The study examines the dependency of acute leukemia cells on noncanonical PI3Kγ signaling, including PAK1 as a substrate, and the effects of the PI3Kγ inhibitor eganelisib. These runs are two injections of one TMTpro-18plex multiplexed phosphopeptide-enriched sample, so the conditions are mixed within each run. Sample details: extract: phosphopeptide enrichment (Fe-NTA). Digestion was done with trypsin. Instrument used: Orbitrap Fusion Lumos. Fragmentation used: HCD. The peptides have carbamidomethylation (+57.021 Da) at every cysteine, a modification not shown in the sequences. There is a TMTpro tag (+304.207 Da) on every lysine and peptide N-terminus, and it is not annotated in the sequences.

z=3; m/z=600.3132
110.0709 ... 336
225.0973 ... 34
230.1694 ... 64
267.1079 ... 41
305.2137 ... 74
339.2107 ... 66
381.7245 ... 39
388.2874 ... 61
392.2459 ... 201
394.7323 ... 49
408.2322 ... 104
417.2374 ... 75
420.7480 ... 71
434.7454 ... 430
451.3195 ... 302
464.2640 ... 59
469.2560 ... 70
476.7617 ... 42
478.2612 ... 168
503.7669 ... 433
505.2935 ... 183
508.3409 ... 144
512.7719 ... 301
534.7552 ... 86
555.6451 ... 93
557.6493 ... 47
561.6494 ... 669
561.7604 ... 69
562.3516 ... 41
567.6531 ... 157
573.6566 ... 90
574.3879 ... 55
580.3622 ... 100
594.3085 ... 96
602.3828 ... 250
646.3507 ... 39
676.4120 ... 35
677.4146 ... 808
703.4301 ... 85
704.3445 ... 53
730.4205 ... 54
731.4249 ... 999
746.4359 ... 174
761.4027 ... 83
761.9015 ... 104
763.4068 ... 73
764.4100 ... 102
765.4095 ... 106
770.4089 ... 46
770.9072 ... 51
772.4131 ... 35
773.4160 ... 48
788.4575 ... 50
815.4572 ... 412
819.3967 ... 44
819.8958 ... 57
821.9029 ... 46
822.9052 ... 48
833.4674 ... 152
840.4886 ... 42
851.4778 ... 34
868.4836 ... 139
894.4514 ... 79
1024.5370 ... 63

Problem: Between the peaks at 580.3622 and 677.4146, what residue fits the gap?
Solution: Spacing 97.0524 -> proline (P), residue mass 97.0528.

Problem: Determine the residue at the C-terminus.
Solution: It is lysine (K).

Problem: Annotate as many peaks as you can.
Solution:
m/z 451.3195: y1 +K
m/z 580.3622: y2 +E
m/z 677.4146: y3 +P
m/z 339.2107: y3++
m/z 534.7552: y6++ +HSS[Phospho]
m/z 704.3445: y9++ +PLE
m/z 392.2459: b1 +S
m/z 602.3828: b3 +PL
m/z 731.4249: b4 +E
m/z 868.4836: b5 +H
m/z 434.7454: b5++
m/z 478.2612: b6++ +S
m/z 561.7604: b7++ +S[Phospho]
m/z 562.3516: y2-H2O
m/z 746.4359: y4-H3PO4
m/z 833.4674: y5-H3PO4
m/z 417.2374: y5-H3PO4++
m/z 469.2560: b6-H2O++
m/z 1024.5370: b7-H3PO4
m/z 512.7719: b7-H3PO4++
m/z 574.3879: a3
m/z 703.4301: a4
m/z 840.4886: a5
m/z 567.6531: precursor-H3PO4+++
m/z 594.3085: precursor-H2O+++
m/z 225.0973: int HS
m/z 267.1079: int EH
m/z 110.0709: immonium H
m/z 305.2137: whole tag

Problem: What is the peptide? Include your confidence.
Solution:
  SPLEHSS[Phospho]PEK (98%)